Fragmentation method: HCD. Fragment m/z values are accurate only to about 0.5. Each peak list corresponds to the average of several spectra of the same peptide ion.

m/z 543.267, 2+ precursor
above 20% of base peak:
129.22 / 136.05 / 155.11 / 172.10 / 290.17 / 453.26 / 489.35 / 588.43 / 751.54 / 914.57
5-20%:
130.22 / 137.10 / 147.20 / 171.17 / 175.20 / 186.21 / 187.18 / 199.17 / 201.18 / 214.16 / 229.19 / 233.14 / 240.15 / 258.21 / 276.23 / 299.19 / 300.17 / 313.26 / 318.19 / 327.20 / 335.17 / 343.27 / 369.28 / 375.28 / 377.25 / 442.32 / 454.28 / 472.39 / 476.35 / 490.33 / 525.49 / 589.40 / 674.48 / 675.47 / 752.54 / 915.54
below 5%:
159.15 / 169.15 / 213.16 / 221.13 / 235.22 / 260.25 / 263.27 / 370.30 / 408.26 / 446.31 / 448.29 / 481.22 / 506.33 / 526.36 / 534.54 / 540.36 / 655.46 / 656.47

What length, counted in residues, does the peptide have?
Residues: 9.

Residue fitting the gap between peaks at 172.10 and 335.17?
The step is 163.07; tyrosine (Y) has residue mass 163.06 and matches it.

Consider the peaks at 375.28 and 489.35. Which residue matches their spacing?
A gap of 114.07 fits asparagine (N), residue mass 114.04.

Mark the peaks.
129.22 y1-H2O, 136.05 imm(Y), 147.20 y1, 155.11 b2-NH3, 172.10 b2, 258.21 y2-H2O, 276.23 y2, 318.19 b3-NH3, 335.17 b3, 375.28 y3, 472.39 y4-NH3, 481.22 b4-NH3, 489.35 y4, 490.33 y4 isotope, 588.43 y5, 589.40 y5 isotope, 751.54 y6, 752.54 y6 isotope, 914.57 y7, 915.54 y7 isotope

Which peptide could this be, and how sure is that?
GNYYVNVEK (very high)

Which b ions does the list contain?
b2 and b3.